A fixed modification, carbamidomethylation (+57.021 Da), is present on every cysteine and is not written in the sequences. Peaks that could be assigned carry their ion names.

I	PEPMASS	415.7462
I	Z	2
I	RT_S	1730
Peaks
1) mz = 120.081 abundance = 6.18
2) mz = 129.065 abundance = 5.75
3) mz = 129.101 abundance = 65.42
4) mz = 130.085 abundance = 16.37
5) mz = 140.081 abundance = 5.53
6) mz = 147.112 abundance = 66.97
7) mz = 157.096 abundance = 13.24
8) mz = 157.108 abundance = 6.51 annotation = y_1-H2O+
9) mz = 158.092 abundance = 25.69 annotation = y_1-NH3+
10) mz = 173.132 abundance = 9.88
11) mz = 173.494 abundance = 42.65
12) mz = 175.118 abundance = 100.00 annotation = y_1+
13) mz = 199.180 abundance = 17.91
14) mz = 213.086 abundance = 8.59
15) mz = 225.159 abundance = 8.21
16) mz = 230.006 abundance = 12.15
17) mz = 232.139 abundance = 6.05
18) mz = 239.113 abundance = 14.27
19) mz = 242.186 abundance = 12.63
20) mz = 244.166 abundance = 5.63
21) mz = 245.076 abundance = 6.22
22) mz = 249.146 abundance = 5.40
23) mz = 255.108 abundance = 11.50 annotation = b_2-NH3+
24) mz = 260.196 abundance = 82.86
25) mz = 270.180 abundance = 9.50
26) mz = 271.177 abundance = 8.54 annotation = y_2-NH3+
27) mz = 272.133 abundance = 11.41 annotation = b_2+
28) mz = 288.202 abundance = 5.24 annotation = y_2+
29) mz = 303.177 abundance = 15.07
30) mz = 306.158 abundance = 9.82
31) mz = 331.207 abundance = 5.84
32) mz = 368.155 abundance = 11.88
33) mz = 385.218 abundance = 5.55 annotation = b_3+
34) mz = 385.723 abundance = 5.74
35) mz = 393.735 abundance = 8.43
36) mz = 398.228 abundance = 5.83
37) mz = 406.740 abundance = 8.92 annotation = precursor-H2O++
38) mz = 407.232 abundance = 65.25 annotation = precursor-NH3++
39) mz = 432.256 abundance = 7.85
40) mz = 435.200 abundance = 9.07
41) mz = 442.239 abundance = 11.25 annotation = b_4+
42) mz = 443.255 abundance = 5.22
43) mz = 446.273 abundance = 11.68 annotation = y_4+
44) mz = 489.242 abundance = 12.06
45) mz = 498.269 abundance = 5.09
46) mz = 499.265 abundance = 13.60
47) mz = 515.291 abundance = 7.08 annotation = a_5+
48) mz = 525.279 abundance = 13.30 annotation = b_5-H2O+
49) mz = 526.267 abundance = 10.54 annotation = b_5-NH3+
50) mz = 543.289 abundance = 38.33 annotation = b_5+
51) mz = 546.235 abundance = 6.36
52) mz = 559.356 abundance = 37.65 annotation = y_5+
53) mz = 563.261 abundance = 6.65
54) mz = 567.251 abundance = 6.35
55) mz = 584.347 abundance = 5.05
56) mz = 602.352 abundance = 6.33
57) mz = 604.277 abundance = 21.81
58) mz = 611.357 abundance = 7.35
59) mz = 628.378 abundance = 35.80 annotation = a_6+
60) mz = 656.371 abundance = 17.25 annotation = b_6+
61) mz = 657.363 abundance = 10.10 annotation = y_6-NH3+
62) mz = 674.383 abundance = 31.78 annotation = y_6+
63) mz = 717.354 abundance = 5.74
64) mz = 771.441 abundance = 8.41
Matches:
* RDLGTLR, 0.99
Molecular formula: C34H63N13O11 | Calculated mass: 829.4770 Da | Mass error: +1.0 ppm | Intensity explained: 44% | Cleavages seen: 6 of 6 | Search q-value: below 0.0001 | Precursor neutral mass: 829.478 Da | Stretches of unproven order: none
Further peaks fit a co-eluting peptide: THEAQIQEMR, charge 3, m/z 414.87; its peaks: b_2+ 239.113, y_2+ 306.158, b_3+ 368.155, y_3+ 435.200, y_4+ 563.261, b_5+ 567.251

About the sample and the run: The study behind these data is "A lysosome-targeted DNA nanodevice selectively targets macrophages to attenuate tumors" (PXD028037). Sample organism: Mus musculus. Digestion enzyme: trypsin. Acquired on Orbitrap Fusion Lumos with HCD.